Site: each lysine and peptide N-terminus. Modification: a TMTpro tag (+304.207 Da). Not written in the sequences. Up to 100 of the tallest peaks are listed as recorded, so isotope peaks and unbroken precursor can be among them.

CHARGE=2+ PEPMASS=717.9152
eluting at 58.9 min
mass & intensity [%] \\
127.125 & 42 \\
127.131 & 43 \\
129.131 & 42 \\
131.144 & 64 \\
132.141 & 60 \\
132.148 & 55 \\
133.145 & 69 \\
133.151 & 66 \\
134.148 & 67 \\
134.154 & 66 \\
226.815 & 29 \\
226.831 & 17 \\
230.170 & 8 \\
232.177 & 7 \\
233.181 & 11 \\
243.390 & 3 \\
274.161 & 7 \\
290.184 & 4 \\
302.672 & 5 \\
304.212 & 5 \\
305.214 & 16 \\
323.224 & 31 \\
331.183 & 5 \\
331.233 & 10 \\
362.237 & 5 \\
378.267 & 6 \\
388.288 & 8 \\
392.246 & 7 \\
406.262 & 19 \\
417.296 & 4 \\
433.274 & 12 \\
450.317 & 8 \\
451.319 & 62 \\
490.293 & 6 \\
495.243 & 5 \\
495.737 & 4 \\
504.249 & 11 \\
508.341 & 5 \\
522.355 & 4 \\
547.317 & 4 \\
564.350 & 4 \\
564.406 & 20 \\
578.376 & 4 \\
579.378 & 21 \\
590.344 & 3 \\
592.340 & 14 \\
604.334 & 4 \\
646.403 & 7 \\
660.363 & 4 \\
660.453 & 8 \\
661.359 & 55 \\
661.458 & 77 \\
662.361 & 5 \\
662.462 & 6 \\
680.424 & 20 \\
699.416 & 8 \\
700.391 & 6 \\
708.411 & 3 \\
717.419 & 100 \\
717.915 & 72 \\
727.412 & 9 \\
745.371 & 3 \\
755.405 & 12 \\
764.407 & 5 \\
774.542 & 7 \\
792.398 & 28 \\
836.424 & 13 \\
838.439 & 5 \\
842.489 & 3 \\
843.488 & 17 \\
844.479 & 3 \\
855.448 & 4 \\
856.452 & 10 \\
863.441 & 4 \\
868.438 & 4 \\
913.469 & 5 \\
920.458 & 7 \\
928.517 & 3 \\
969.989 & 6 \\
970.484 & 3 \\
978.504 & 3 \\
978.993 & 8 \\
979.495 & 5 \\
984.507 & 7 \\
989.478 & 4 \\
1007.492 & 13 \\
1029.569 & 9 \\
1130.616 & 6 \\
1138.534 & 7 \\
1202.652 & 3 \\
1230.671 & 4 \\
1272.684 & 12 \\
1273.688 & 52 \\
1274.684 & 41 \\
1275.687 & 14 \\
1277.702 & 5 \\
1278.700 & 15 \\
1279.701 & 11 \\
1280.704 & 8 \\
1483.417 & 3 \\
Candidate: TWYTGAK, probability 0.99
PTMs: only the fixed ones | Molecular formula: C55[13C]14H105N11[15N]4O17 | Precursor error: -0.4 ppm | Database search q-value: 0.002 | Specificity: one end was not made by the enzyme
Assignments:
prec^2+ 717.915
reporter 133.145
reporter 134.148
reporter 133.151
reporter 134.154
reporter 131.144
y1 451.319
reporter 132.141
reporter 132.148
reporter 127.131
reporter 127.125
reporter 129.131
y3 579.378
y4 680.424
b1 406.262
y5 843.488
intact tag 305.214
b2 592.340
b3 755.405
b4 856.452
y6 1029.569
a3 727.412
b6 984.507
a1 378.267
b5 913.469
b4-H2O 838.439
a2 564.350
y2 522.355

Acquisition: Protease used: trypsin. Spectrometer: Orbitrap Fusion Lumos.